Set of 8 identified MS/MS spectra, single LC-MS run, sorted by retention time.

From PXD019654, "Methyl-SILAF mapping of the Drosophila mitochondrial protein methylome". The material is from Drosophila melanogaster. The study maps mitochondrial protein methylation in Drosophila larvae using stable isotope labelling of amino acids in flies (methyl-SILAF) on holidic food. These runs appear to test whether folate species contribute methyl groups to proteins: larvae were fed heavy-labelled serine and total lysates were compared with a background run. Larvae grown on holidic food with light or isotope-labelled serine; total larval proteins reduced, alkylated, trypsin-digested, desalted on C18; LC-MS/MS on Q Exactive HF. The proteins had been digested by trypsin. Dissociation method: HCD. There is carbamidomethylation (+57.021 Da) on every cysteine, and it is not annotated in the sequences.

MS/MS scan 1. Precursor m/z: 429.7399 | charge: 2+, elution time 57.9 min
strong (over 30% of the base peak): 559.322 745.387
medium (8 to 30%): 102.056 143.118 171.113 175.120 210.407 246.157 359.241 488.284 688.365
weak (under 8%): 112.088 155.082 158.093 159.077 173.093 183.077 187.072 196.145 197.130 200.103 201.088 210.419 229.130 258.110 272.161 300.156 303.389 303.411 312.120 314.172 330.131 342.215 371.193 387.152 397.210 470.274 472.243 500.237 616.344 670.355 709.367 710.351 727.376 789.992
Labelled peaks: 175.12: y1, 246.16: y2, 359.24: y3, 488.28: y4, 559.32: y5, 688.37: y6, 745.39: y7, 171.11: b2, 300.16: b3, 371.19: b4, 500.24: b5, 158.09: y1-NH3, 229.13: y2-NH3, 342.22: y3-NH3, 470.27: y4-H2O, 670.36: y6-H2O, 727.38: y7-H2O, 143.12: a2, 272.16: a3, 472.24: a5, 159.08: internal GE-CO, 173.09: internal EA-CO, 183.08: internal EA-H2O, 187.07: internal GE, 201.09: internal EA, 258.11: internal GEA, 312.12: internal EAE-H2O, 314.17: internal AEI, 330.13: internal EAE, 387.15: internal GEAE, 102.06: immonium E, 112.09: immonium R-NH3
Leading candidate: LGEAEIAR
Confidence in the match: 0.99
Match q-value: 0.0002; Protein: Mitochondrial-processing peptidase subunit beta (UQCR-C1, Q9VFF0)

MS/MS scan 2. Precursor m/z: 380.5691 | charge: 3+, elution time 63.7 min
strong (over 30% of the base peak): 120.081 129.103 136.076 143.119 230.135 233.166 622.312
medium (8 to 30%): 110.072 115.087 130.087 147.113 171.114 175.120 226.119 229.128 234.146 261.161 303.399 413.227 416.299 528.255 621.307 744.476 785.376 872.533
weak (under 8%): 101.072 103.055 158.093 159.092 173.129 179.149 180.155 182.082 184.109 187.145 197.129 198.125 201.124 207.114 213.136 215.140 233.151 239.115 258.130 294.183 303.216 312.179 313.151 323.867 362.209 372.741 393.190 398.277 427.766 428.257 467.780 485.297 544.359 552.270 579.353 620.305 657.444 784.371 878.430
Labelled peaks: 175.12: y1, 303.22: y2, 416.30: y3, 544.36: y4, 657.44: y5, 744.48: y6, 372.74: y6^2+, 872.53: y7, 485.30: y8^2+, 323.87: y8^3+, 171.11: b2, 158.09: y1-NH3, 427.77: y7-H2O^2+, 428.26: y7-NH3^2+, 143.12: a2, 313.15: internal PQS, 101.07: immonium Q
Leading candidate: AVPQSIQLKR
Confidence in the match: 0.99
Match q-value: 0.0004; Protein: Glycine cleavage system P protein (Gldc, Q9VH09)

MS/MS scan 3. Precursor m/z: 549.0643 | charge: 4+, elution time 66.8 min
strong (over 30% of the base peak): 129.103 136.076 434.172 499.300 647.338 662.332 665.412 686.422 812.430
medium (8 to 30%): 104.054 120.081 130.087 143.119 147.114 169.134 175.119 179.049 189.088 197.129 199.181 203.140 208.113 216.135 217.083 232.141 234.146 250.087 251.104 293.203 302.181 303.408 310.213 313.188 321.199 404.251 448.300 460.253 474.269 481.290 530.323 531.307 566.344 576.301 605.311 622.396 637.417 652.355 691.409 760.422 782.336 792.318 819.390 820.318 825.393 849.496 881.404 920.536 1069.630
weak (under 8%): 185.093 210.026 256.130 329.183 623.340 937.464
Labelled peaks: 147.11: y1, 404.25: y3, 576.30: y5, 647.34: y6, 760.42: y7, 1069.63: y10, 691.41: y13^2+, 499.30: b5, 812.43: b8, 129.10: y1-H2O, 130.09: y1-NH3, 481.29: b5-H2O, 652.36: b13-NH3^2+, 310.21: internal PVL, 313.19: internal PSK, 622.40: internal PSKPVL
Leading candidate: LRGATPTDPSKPVLLAGDKEK
Confidence in the match: 0.90
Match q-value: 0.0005

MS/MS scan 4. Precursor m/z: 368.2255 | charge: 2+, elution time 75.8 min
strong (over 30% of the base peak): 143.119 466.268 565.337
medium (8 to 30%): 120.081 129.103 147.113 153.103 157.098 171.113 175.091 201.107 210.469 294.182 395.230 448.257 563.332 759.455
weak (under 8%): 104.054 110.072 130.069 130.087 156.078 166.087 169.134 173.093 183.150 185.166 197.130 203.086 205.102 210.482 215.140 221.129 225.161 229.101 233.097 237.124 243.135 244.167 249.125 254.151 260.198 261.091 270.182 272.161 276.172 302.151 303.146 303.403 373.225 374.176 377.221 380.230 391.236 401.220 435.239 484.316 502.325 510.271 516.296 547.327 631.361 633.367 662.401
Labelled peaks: 147.11: y1, 294.18: y2, 395.23: y3, 466.27: y4, 565.34: y5, 171.11: b2, 270.18: b3, 129.10: y1-H2O, 130.09: y1-NH3, 276.17: y2-H2O, 377.22: y3-H2O, 448.26: y4-H2O, 547.33: y5-H2O, 153.10: b2-H2O, 143.12: a2, 173.09: internal AT, 221.13: internal TF-CO, 249.13: internal TF, 254.15: internal VAT-H2O, 272.16: internal VAT, 120.08: immonium F
Leading candidate: GLVATFK
Confidence in the match: 0.99
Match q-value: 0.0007; Protein: GTP:AMP phosphotransferase, mitochondrial (Ak3, Q9VGU6)

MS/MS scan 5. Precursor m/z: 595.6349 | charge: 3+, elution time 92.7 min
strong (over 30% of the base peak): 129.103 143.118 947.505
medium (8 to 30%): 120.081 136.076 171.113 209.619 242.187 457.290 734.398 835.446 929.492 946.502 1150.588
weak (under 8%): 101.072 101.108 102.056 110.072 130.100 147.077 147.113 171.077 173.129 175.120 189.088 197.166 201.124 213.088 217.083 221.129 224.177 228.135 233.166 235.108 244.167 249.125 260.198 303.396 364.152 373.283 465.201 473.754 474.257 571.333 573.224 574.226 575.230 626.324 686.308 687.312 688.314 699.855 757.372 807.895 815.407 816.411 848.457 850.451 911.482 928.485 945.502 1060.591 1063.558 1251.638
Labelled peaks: 175.12: y1, 457.29: y4, 571.33: y5, 734.40: y6, 835.45: y7, 1063.56: y9, 1150.59: y10, 1251.64: y11, 626.32: y11^2+, 699.86: y12^2+, 757.37: y13^2+, 807.90: y14^2+, 171.11: b2, 143.12: a2, 244.17: a3, 364.15: internal TDF, 465.20: internal TDFT, 101.11: immonium K, 120.08: immonium F, 136.08: immonium Y
Leading candidate: AVTDFTSDITYNPGKR
Confidence in the match: 0.99
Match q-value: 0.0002; Protein: Tryptophan--tRNA ligase, mitochondrial (TrpRS-m, Q9VVL8)

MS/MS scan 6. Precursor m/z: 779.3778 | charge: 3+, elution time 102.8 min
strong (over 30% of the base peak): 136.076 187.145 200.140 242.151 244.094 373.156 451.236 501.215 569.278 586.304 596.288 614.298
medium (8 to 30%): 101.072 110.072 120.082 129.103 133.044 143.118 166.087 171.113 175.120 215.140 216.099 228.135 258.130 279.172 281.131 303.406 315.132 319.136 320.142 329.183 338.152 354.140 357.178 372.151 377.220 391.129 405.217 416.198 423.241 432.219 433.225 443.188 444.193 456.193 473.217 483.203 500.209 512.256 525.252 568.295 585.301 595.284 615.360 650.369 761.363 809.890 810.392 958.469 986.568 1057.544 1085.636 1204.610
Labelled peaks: 175.12: y1, 615.36: y5, 958.47: y8, 1057.54: y9, 1204.61: y10, 809.89: y14^2+, 215.14: b2, 187.15: a2, 391.13: internal CTE, 443.19: internal VNND, 110.07: immonium H, 120.08: immonium F, 133.04: immonium C(cam), 136.08: immonium Y, 810.39: y14^2+ 13C
Leading candidate: TLCTEIYGGHFVNNDNNLVR
Confidence in the match: 0.90
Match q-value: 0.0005; Protein: Complex I assembly factor Egm, mitochondrial (Egm, Q5U117)

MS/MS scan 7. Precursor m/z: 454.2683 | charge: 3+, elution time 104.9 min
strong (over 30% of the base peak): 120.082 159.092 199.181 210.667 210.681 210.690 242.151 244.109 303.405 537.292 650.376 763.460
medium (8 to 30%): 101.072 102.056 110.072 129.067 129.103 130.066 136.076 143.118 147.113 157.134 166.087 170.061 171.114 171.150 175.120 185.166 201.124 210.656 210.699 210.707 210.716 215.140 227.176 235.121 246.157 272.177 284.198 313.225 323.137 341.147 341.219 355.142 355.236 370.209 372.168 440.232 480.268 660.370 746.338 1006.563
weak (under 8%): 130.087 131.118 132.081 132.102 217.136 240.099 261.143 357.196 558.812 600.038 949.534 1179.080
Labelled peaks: 175.12: y1, 246.16: y2, 480.27: y4, 537.29: y5, 650.38: y6, 763.46: y7, 949.53: y8, 1006.56: y9, 227.18: b2, 355.24: b3, 199.18: a2, 284.20: internal IIG, 357.20: internal GWI, 372.17: internal QGW, 101.07: immonium Q, 110.07: immonium H, 159.09: immonium W
Leading candidate: ILQGWIIGPHAR
Confidence in the match: 0.99
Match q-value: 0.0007

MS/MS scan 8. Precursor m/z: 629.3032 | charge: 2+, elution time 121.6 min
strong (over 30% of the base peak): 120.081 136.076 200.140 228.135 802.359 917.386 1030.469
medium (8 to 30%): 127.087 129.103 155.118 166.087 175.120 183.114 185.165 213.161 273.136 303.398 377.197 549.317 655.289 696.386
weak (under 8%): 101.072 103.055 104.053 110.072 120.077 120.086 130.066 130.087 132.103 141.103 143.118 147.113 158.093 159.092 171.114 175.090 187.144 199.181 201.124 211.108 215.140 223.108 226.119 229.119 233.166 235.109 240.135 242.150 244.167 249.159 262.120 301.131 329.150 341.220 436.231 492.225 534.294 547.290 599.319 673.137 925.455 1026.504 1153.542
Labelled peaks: 175.12: y1, 377.20: y3, 492.23: y4, 655.29: y5, 802.36: y6, 917.39: y7, 1030.47: y8, 228.14: b2, 341.22: b3, 158.09: y1-NH3, 211.11: b2-NH3, 200.14: a2, 201.12: internal ID-CO, 229.12: internal ID, 104.05: immonium M, 120.08: immonium F, 136.08: immonium Y
Leading candidate: NIIDFYDMAR
Confidence in the match: 0.99
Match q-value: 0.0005; Protein: V-type proton ATPase catalytic subunit A isoform 2 (Vha68-2, Q27331)